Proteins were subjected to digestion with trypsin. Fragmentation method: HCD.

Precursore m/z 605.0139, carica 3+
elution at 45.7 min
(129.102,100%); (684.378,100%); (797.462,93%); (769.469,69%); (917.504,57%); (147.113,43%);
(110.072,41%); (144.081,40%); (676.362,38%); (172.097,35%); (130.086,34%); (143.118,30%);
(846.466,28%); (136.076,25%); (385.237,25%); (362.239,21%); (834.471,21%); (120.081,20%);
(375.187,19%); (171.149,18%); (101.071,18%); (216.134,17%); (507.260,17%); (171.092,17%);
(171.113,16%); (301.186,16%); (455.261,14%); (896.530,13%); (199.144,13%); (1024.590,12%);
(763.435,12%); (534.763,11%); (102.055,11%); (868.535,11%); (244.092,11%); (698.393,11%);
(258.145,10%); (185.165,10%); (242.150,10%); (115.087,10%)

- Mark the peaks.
  y1 +K at 147.113, y3 +SK at 362.239, y6 +ANE at 676.362, y8 +GI at 846.466, y9 +A at 917.504, b2 +VV at 199.144, b7 at 684.378, b8 +I at 797.462, b9 +V at 896.530, b11 +AG at 1024.590, y1-H2O at 129.102, y1-NH3 at 130.086, a2 at 171.149, a8 at 769.469, a9 at 868.535, int VA-CO at 143.118, int VA at 171.113, int SK at 216.134, int AGI at 242.150, int NE at 244.092, imm. E at 102.055

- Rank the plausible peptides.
  1. VVARSGNIVAGIANESKK | 0.99

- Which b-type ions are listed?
  b2, b7, b8, b9 and b11.

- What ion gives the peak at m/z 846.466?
  At m/z 846.466 the ion is y8, which denotes the last 8 residues (GIANESKK), charge 1+.

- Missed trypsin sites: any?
  Missed cleavages: 2; C-terminal to R4 and K17.